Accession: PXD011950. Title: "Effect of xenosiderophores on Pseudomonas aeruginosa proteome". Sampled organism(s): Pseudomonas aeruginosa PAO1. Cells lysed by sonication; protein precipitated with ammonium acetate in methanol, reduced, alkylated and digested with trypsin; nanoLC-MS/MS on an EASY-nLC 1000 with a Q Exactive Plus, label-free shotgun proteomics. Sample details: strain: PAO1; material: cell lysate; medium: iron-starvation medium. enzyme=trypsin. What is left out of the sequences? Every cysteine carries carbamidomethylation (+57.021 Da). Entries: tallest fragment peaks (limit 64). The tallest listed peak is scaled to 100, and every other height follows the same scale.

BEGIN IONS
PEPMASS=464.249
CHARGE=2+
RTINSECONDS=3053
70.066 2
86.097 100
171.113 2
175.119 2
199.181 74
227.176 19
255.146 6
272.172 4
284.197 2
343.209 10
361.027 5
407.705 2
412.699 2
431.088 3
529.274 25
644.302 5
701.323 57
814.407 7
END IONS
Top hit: LLGDGEAPR (very strong, 99%)
Modified residues: none; Calculated mass: 926.4821 Da; Matched intensity: 97%; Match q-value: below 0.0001; Protein: Pyochelin synthetase PchF (pchF, Q9HWG4); Position in protein: 423-431; Protein's organism: Pseudomonas aeruginosa; Order not shown by the fragments: G5-E6
Peaks accounted for: imm P at 70.066, imm L/I at 86.097, internal LG at 171.113, y1 at 175.119, a2 at 199.181, b2 at 227.176, y2-NH3 at 255.146, y2 at 272.172, b3 at 284.197, y3 at 343.209, y8++ at 407.705, y5 at 529.274, y6 at 644.302, y7 at 701.323, y8 at 814.407